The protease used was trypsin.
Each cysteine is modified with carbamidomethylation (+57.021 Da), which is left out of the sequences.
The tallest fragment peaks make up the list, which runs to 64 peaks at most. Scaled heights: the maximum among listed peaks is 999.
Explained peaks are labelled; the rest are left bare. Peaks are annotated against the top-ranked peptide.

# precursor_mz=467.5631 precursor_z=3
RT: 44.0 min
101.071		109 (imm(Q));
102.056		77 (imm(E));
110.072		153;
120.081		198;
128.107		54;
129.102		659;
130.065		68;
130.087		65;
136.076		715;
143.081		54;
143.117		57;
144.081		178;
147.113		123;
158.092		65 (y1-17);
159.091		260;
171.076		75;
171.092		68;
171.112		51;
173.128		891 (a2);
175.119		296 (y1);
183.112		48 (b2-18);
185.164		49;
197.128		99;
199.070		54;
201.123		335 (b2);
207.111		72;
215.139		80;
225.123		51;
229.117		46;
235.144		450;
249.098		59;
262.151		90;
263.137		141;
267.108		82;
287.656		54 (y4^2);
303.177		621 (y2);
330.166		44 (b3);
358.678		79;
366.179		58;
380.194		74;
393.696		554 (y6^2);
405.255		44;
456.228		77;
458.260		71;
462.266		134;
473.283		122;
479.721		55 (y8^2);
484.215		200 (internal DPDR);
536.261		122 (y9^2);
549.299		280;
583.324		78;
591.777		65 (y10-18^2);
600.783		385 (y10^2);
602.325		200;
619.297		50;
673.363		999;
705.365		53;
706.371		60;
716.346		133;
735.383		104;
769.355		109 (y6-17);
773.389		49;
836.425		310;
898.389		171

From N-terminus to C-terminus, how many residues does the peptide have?
A total of 12 residues.

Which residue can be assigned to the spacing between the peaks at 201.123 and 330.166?
gap=129.043; residue=glutamate (E); residue mass=129.043

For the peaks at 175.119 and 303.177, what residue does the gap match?
The interval measures 128.058 and matches glutamine (Q), residue mass 128.059.

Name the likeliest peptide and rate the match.
1. TVELGDPDRDQR [confident]

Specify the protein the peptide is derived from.
Death domain-containing membrane protein NRADD (Nradd, Q8CJ26), residues 91 to 102.

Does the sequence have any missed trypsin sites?
1 altogether: after R9.

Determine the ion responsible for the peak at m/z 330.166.
The signal at m/z 330.166 corresponds to b3, namely the first 3 residues (TVE), charge 1+.